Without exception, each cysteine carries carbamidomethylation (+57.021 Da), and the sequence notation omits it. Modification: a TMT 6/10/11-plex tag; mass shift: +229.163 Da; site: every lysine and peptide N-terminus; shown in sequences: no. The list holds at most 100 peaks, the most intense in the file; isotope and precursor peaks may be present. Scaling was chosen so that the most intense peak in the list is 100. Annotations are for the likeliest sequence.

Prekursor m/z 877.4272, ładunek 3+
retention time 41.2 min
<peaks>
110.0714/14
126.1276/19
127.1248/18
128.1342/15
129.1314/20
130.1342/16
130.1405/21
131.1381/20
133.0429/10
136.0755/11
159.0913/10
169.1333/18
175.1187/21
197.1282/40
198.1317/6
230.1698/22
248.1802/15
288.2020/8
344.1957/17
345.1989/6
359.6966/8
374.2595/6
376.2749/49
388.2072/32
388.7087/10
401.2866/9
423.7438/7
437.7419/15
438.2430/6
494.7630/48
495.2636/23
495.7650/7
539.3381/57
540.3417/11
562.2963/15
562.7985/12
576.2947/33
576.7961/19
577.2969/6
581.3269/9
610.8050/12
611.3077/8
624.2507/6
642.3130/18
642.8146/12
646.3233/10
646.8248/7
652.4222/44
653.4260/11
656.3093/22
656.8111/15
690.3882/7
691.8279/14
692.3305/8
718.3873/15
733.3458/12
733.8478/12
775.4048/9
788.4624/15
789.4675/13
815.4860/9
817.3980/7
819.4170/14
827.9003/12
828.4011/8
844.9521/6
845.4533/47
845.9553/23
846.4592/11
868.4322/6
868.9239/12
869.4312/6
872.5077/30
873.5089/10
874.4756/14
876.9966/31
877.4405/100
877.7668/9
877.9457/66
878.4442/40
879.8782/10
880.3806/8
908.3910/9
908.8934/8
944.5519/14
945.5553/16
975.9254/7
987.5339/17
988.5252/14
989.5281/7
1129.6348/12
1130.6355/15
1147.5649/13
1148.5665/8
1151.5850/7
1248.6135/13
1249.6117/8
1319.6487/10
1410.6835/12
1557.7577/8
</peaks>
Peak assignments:
Imm-H: 110.0714
reporter ion: 126.1276
reporter ion: 127.1248
reporter ion: 128.1342
reporter ion: 129.1314
reporter ion: 130.1342
reporter ion: 130.1405
reporter ion: 131.1381
Imm-C(cam): 133.0429
Imm-Y: 136.0755
whole tag: 230.1698
b4^2: 359.6966
y1: 376.2749
b5^2: 388.2072
b5^2 isotope: 388.7087
b6^2: 437.7419
b6^2 isotope: 438.2430
b7^2: 494.7630
b7^2 isotope: 495.2636
b7^2 2nd isotope: 495.7650
y2: 539.3381
y2 isotope: 540.3417
b8^2: 576.2947
b8^2 isotope: 576.7961
b8^2 2nd isotope: 577.2969
b3: 581.3269
y3: 652.4222
y3 isotope: 653.4260
b9^2: 656.3093
b9^2 isotope: 656.8111
a4: 690.3882
b10^2: 691.8279
b10^2 isotope: 692.3305
b4: 718.3873
b11-H2O^2: 733.3458
b11-H2O^2 isotope: 733.8478
b5: 775.4048
y4: 815.4860
y5: 872.5077
y5 isotope: 873.5089
b6: 874.4756
b13^2: 879.8782
b13^2 isotope: 880.3806
b14^2: 908.3910
b14^2 isotope: 908.8934
y6: 987.5339
b7: 988.5252
b7 isotope: 989.5281
y7: 1147.5649
y7 isotope: 1148.5665
b8: 1151.5850
y8: 1248.6135
y8 isotope: 1249.6117
y9: 1319.6487
Candidates, best first:
  FFGHGVNYCATCDGYLYK: firm
Chemical formula: C115[13C]8H174N26[15N]2O32S2; Precursor error: +3.7 ppm; Share of listed intensity explained: 53%; Backbone bonds with an ion: 15 of 17; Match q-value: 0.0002; Residues the ladder does not order: F1-G3

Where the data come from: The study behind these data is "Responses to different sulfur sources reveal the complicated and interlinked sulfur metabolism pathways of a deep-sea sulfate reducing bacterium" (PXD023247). Biological source: Oceanidesulfovibrio marinus. Conditions of this sample: run type: fraction series; strain: CS1; material: cells. The digest was prepared with trypsin. Run on Q Exactive Plus, fragmented with HCD.